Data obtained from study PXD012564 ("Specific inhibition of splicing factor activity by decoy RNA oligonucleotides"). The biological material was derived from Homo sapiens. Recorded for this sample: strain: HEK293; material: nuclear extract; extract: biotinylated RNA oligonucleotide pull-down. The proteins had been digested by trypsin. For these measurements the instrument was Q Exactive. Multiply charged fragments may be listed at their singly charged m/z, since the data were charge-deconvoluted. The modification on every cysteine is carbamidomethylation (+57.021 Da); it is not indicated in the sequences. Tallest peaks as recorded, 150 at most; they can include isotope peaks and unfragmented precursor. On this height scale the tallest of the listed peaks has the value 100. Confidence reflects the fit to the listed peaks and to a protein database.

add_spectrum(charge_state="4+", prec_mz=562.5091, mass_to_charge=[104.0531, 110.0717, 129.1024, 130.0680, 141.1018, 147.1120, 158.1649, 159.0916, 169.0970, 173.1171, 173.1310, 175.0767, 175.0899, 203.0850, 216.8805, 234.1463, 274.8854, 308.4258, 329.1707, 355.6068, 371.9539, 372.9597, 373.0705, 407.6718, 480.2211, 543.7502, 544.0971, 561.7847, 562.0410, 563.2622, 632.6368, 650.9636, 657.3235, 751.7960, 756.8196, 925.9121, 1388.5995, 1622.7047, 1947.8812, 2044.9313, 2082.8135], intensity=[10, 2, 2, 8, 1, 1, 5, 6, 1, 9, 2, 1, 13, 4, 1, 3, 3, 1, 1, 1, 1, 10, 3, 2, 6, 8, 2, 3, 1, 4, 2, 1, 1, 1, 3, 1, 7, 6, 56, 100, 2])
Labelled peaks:
* 147.1120 = y1+ +K
* 234.1463 = y2+ +S
* 480.2211 = y7++
* 1388.5995 = y10+ +WQD
* 1622.7047 = y12+ +PH
* 925.9121 = y14++ +DL
* 1947.8812 = y15+ +P
* 2044.9313 = y16+ +P
* 203.0850 = b2+ +MA
* 129.1024 = y1-H2O+
* 175.0899 = a2+
* 141.1018 = internal AP-CO
* 169.0970 = internal AP
* 104.0531 = imm(M)
* 110.0717 = imm(H)
* 159.0916 = imm(W)
Top hit: MAPPDLPHWQDCHELWSK - 90%
Molecular formula: C101H143N27O28S2; Error: +1.6 ppm; Matched intensity: 74%; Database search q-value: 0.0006; Protein: Cyclin-dependent kinase 12 (CDK12, Q9NYV4); Location: 1028-1045; Species: Homo sapiens; Order not shown by the fragments: M1-A2, D5-L6, P7-H8, W9-D11, C12-W16